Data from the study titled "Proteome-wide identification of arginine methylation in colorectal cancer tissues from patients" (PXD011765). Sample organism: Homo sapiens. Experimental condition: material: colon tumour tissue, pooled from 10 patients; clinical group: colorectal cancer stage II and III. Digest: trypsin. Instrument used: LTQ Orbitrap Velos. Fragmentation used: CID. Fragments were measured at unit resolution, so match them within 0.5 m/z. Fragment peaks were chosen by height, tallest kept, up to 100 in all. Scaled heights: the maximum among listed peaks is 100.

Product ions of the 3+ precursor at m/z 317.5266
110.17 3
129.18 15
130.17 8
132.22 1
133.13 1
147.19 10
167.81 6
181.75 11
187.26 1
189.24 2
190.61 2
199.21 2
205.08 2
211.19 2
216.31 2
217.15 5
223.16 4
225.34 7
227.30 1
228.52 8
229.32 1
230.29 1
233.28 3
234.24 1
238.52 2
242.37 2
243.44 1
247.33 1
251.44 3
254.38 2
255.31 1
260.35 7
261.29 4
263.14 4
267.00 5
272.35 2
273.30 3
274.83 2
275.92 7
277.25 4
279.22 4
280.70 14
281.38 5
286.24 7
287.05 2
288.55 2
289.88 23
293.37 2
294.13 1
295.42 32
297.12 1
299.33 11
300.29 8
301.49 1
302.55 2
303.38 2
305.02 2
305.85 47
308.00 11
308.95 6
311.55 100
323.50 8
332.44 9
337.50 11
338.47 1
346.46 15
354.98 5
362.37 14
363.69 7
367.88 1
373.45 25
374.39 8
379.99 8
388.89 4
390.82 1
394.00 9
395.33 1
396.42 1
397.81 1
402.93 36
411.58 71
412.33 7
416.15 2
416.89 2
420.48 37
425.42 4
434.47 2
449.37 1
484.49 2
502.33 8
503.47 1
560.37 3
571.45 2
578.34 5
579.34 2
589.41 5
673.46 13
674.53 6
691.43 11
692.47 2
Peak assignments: y1 = 147.19, y3 = 362.37, y3²⁺ = 181.75, y4²⁺ = 225.34, y7²⁺ = 411.58, b4 = 502.33, b5 = 589.41, b5²⁺ = 295.42, b7²⁺ = 402.93, y1-H2O = 129.18, b7-H2O²⁺ = 394.00, prec-H2O³⁺ = 311.55, b4 iso1 = 503.47
Possible sequences:
* QFILSSKK: 0.65
Precursor neutral mass: 949.558 Da